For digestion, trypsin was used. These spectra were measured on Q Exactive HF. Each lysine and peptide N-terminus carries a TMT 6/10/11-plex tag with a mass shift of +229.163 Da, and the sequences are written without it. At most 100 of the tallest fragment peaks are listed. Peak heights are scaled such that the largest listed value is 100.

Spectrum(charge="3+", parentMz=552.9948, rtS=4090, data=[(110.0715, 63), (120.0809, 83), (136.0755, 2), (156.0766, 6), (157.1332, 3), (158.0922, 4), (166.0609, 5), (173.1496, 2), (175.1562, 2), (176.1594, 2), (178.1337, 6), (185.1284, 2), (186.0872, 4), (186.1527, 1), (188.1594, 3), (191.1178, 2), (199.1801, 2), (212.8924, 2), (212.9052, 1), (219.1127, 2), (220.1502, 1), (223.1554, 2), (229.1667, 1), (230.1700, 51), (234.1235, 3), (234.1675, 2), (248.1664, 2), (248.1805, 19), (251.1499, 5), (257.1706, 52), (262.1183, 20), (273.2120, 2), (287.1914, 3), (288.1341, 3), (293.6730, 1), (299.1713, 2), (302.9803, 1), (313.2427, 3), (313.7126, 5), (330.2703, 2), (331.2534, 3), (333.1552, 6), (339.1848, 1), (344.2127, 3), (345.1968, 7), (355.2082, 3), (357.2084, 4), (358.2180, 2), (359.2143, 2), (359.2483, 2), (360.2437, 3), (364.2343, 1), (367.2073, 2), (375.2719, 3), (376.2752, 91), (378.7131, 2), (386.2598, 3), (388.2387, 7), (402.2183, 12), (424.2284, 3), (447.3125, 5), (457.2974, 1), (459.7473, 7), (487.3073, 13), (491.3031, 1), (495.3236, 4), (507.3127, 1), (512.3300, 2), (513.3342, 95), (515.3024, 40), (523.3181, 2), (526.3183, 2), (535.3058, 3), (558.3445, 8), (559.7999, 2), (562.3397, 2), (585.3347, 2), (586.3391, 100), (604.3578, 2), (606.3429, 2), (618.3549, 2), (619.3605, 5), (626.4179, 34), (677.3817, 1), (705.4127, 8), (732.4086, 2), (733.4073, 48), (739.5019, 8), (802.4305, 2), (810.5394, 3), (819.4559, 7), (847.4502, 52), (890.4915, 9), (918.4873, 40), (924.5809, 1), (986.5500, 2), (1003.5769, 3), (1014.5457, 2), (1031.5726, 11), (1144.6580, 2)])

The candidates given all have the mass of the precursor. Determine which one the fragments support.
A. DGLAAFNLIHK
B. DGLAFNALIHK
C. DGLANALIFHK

B, sequence DGLAFNALIHK. Matches (b and y ions) = 13 for A, 17 for B and 8 for C.

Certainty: secure
Explained peaks: 110.0715 is imm(H) | 120.0809 is imm(F) | 157.1332 is internal LA-CO | 158.0922 is internal NA-CO | 185.1284 is internal LA | 186.0872 is internal NA | 191.1178 is internal AF-CO | 219.1127 is internal AF | 223.1554 is internal IH-CO | 230.1700 is intact tag | 234.1235 is internal FN-CO | 251.1499 is internal IH | 257.1706 is y2 2+ | 262.1183 is internal FN | 299.1713 is internal NAL | 313.7126 is y3 2+ | 333.1552 is internal AFN | 345.1968 is b1 | 359.2483 is y1-NH3 | 364.2343 is internal LIH | 376.2752 is y1 | 402.2183 is b2 | 487.3073 is a3 | 495.3236 is y2-H2O | 513.3342 is y2 | 515.3024 is b3 | 558.3445 is a4 | 586.3391 is b4 | 626.4179 is y3 | 705.4127 is a5 | 733.4073 is b5 | 739.5019 is y4 | 810.5394 is y5 | 819.4559 is a6 | 847.4502 is b6 | 890.4915 is a7 | 918.4873 is b7 | 924.5809 is y6 | 1003.5769 is a8 | 1014.5457 is b8-NH3 | 1031.5726 is b8 | 1144.6580 is b9